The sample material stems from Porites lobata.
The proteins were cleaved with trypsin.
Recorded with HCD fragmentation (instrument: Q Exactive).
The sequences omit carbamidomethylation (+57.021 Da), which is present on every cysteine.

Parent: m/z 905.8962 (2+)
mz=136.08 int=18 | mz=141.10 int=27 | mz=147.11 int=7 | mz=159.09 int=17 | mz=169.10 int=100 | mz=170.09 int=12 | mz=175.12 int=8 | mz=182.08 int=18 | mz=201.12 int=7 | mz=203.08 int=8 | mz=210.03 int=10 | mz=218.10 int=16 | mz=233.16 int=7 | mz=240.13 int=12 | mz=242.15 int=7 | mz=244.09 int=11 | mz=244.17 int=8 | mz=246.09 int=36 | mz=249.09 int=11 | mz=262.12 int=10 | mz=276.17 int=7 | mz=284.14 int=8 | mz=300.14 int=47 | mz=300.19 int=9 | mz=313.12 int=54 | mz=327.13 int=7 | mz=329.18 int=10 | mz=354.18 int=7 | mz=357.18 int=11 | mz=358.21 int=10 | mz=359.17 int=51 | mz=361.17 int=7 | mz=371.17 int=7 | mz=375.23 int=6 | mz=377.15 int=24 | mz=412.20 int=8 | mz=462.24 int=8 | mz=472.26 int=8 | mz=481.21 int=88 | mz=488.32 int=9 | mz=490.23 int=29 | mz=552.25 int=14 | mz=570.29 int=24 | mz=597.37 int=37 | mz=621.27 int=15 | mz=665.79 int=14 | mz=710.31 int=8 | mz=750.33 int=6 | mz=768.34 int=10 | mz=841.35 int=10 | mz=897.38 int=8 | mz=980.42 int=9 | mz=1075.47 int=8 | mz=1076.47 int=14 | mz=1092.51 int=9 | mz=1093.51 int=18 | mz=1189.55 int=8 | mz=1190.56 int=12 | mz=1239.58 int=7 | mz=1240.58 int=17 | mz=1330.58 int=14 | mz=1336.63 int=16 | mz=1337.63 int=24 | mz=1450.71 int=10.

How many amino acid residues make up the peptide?
15 residues in total.

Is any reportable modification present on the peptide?
Affirmative: oxidation on M1.

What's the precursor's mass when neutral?
1809.778 Da, from (m/z − 1.00728) × 2.

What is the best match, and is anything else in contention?
1. M[+15.9949]TQIMFETFNAPAMY | 99%

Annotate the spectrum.
136.08: Imm-Y; 182.08: y1; 240.13: int(APA); 249.09: b2; 300.14: int(PAM); 313.12: y2; 354.18: int(NAPA); 371.17: int(APAM); 377.15: b3; 462.24: a4; 481.21: y4; 490.23: b4; 552.25: y5; 621.27: b5; 750.33: b6-H2O; 768.34: b6; 897.38: b7; 980.42: b8-H2O; 1330.58: b11

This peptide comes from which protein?
Beta-actin (PLOB_00035721, A0ABN8MVN0), residues 120 to 134.

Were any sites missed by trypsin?
Zero.

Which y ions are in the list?
y1, y2, y4 and y5.

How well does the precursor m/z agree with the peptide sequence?
The deviation from the calculated m/z of 905.8961 is +0.1 ppm.